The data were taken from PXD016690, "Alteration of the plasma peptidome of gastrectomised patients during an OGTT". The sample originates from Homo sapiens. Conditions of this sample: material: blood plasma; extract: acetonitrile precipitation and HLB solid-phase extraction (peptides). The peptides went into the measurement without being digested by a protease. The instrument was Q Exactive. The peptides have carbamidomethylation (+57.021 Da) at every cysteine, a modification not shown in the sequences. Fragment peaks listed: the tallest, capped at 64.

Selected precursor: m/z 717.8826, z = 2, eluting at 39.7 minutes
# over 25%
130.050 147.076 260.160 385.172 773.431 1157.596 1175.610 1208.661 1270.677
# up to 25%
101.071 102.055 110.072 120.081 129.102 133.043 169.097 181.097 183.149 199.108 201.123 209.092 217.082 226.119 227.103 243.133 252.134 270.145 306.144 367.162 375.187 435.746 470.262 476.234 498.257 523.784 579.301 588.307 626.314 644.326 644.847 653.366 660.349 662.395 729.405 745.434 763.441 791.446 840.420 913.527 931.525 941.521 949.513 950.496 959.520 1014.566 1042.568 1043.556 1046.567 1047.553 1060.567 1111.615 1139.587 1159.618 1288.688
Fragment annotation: {"1157.596": "b11-H2O", "773.431": "b7-H2O", "147.076": "y1", "1175.610": "b11", "1208.661": "y11", "385.172": "internal-PATD", "130.050": "y1-NH3", "1270.677": "b12-H2O", "260.160": "y2", "644.326": "y6", "1288.688": "b12", "941.521": "b9-H2O", "199.108": "a2", "1042.568": "b10-H2O", "791.446": "b7", "498.257": "internal-PATDL", "209.092": "b2-H2O", "227.103": "b2", "653.366": "y12^2", "1111.615": "y10", "660.349": "b6-H2O", "959.520": "b9", "169.097": "internal-PA", "626.314": "y6-H2O", "435.746": "b8-H2O^2", "252.134": "internal-PAT-H2O", "270.145": "internal-PAT", "102.055": "a1", "101.071": "Imm-Q", "644.847": "b12^2", "217.082": "internal-TD", "1060.567": "b10", "1043.556": "b10-NH3", "662.395": "internal-PPPRTL", "375.187": "y3", "579.301": "b11-H2O^2", "1014.566": "y9", "476.234": "y4", "306.144": "b3-H2O", "243.133": "y2-NH3", "763.441": "a7", "588.307": "b11^2"}
What it could be: {"EPPPRTLPATDLQ": "99%"}
Theoretical neutral mass: 1433.7514 Da
Matched intensity: 84%
Protein: N-acetylmuramoyl-L-alanine amidase (PGLYRP2, Q96PD5)
Residues: 564-576
Organism: Homo sapiens